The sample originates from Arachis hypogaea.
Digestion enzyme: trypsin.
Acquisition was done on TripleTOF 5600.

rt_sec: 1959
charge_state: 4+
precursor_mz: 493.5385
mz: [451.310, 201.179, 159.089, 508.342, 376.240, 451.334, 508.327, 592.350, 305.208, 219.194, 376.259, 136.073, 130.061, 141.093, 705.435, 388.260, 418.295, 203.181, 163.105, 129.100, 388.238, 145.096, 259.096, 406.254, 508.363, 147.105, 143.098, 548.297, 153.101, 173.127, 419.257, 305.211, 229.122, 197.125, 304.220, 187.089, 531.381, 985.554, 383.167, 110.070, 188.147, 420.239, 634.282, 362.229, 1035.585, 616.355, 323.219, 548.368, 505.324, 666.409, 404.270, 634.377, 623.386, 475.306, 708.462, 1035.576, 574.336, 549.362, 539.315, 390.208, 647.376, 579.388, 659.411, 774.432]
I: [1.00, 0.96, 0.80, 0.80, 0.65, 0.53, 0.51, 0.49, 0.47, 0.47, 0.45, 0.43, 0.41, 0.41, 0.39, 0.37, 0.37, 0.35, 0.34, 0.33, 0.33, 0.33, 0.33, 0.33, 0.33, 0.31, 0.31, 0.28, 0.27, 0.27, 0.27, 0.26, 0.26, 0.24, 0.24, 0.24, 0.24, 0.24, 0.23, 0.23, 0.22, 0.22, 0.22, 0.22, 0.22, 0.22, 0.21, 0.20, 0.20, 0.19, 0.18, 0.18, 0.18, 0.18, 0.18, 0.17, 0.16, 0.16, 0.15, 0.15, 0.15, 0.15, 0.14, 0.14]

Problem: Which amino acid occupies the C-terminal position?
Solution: The residue is lysine (K).

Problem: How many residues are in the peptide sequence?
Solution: Length: 13 residues.

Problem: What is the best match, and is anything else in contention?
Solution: [iTRAQ8plex]-TWISSVGVESIGK[iTRAQ8plex]
Assignment confidence: 99%

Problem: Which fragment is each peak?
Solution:
451.310 y(1)
508.342 y(2)
708.462 y(4)
419.257 y(5) 2+
406.254 b(1)
592.350 b(2)
705.435 b(3)
1035.576 b(7)
574.336 b(2)-H2O
774.432 b(4)-H2O
159.089 W immonium

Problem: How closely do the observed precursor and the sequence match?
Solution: theoretical_mz=493.5397; error=-2.5 ppm.

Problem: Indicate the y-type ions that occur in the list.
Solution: y1, y2, y4 and y5.

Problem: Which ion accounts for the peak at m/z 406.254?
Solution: The peak at m/z 406.254 belongs to b(1), i.e. the first residue (T), charge 1+.